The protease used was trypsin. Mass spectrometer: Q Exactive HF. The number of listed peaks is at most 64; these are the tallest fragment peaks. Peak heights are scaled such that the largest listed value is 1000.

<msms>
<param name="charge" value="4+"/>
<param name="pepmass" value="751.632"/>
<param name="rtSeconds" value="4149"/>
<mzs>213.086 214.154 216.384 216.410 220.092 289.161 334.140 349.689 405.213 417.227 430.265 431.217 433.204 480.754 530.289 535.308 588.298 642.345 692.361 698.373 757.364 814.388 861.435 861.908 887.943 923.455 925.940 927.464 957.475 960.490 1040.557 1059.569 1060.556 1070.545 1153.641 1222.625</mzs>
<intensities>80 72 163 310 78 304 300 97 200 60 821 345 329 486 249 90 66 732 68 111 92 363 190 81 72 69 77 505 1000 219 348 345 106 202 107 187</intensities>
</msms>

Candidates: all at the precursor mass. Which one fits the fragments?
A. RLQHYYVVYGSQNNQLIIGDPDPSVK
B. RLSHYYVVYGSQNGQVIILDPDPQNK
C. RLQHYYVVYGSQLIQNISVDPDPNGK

Option A: RLQHYYVVYGSQNNQLIIGDPDPSVK. b and y ions matched: 19 for A, 0 for B and 10 for C.

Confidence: 90%
Interpreted peaks: 213.09 (int. DP), 349.69 (b5^2), 430.27 (y4), 431.22 (b6^2), 480.75 (b7^2), 530.29 (b8^2), 535.31 (b4), 642.35 (y6), 698.37 (b5), 757.36 (y7), 814.39 (y8), 861.44 (b6), 861.91 (b14^2), 925.94 (b15^2), 927.46 (y9), 960.49 (b7), 1040.56 (y10), 1059.57 (b8), 1153.64 (y11), 1222.63 (b9)